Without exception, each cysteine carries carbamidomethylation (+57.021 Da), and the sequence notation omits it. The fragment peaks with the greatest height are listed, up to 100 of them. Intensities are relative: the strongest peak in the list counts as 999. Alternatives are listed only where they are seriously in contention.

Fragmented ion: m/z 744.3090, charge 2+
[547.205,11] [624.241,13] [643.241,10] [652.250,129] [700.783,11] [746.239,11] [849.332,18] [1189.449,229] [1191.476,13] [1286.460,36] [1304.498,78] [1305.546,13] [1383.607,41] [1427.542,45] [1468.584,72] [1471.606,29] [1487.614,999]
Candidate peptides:
  AINPDESHDACMK (likely)
Peak assignments:
1189.449 → y10
652.250 → y11^2
1286.460 → y11-NH3
624.241 → y5
643.241 → y11-H2O^2

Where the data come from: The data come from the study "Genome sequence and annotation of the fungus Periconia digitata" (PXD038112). Sample origin: Periconia digitata. The sample: strain: Y3 (CNCM I-4278); material: mycelium. Protease: trypsin. Spectra from timsTOF Pro.